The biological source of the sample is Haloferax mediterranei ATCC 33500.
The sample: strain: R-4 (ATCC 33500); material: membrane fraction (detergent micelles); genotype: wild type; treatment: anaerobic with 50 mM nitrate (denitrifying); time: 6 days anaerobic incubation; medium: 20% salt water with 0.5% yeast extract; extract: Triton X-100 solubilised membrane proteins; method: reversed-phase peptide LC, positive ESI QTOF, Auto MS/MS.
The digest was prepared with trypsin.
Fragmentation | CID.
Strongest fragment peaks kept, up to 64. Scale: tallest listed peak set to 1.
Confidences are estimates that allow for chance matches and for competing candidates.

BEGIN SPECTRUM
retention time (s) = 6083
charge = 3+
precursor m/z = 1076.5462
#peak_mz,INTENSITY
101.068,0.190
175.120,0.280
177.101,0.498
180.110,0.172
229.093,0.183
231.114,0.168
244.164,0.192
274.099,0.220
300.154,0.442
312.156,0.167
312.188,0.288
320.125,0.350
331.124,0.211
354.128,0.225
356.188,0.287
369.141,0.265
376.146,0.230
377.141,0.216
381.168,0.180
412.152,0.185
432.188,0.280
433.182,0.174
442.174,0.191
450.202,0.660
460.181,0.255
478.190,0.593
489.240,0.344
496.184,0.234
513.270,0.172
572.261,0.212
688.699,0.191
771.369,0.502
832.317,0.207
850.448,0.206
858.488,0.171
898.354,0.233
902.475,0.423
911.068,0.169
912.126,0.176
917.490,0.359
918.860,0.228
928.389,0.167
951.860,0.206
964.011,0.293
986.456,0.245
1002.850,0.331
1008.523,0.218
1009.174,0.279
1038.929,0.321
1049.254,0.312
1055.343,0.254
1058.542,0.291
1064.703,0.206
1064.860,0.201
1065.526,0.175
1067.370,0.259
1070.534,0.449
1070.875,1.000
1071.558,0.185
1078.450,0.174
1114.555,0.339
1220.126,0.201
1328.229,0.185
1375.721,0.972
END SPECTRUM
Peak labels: 175.120 -> y1 +R, 489.240 -> y4 +ENA, 850.448 -> y15++, 964.011 -> y17++ +QV, 1220.126 -> y22++, 1375.721 -> y25++ +PTI, 1008.523 -> y28+++ +N(deam)GT, 320.125 -> b3 +GFN(deam), 377.141 -> b4 +G, 478.190 -> b5 +T, 902.475 -> b9, 460.181 -> b5-H2O, 771.369 -> b8-H2O, 177.101 -> a2, 450.202 -> a5, 1070.534 -> parent-H2O+++, 1070.875 -> parent-NH3+++, 300.154 -> internal TPT
Candidates, best first:
1. GFN(deam)GTPTILVNGEQVKPTWDAIQTAVENAR, low
Measured neutral mass: 3226.617 Da